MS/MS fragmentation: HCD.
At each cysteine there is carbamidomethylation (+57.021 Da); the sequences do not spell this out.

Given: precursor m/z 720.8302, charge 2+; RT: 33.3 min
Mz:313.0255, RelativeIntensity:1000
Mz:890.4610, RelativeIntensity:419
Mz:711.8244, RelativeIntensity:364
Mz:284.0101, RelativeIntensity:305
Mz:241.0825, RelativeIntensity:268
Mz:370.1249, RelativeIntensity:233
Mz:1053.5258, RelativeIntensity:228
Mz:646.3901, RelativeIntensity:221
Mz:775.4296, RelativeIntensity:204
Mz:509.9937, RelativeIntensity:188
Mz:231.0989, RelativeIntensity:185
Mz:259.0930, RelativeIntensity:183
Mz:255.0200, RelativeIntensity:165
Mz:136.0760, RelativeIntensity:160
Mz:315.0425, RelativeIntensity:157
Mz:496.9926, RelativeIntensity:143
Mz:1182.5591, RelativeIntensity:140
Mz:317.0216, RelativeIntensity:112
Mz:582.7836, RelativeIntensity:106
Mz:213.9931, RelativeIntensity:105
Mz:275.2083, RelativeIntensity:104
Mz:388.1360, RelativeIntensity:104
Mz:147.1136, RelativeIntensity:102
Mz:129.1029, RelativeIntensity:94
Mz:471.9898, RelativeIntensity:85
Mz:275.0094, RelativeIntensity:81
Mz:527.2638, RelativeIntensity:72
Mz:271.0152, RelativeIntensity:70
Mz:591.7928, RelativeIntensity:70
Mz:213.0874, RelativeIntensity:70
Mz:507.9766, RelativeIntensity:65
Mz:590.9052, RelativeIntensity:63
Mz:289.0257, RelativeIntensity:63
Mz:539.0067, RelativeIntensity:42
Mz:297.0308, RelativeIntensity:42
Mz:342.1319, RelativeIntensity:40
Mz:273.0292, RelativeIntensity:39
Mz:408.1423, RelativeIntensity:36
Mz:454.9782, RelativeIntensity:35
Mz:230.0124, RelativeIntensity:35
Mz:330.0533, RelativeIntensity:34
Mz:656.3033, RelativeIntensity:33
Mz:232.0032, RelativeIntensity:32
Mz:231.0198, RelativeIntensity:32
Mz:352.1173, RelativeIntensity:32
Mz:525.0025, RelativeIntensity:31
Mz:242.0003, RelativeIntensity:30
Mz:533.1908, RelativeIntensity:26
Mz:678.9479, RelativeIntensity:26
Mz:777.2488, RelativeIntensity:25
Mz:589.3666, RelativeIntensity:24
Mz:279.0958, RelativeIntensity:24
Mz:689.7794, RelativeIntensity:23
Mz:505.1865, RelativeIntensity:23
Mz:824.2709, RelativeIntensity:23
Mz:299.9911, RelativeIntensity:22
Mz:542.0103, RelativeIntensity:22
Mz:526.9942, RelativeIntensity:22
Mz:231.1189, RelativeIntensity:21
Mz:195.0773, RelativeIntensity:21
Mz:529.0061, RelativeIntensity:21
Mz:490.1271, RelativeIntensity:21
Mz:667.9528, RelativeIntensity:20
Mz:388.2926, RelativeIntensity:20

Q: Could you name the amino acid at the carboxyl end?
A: K, lysine.

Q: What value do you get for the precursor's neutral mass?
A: Using (m/z − 1.00728) × 2, the mass is 1439.646 Da.

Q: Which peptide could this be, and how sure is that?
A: {"EEEYDEGSNLKK": "secure"}

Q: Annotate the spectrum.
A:
- y(8), 890.4610
- prec-H2O++, 711.8244
- b(2)-H2O, 241.0825
- b(3)-H2O, 370.1249
- y(9), 1053.5258
- y(6), 646.3901
- y(7), 775.4296
- a(2), 231.0989
- b(2), 259.0930
- Y immonium, 136.0760
- y(10), 1182.5591
- y(10)-H2O++, 582.7836
- y(2), 275.2083
- b(3), 388.1360
- y(1), 147.1136
- y(1)-H2O, 129.1029
- y(9)++, 527.2638
- y(10)++, 591.7928
- internal EYD, 408.1423
- y(11)++, 656.3033
- b(4)-H2O, 533.1908
- b(6)-H2O, 777.2488
- y(5), 589.3666
- internal YD, 279.0958
- y(3), 388.2926

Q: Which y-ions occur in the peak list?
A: y1, y2, y3, y5, y6, y7, y8, y9, y10 and y11.

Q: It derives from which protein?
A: Malectin (MLEC, Q14165), residues 236 to 247.

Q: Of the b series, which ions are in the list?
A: b2 and b3.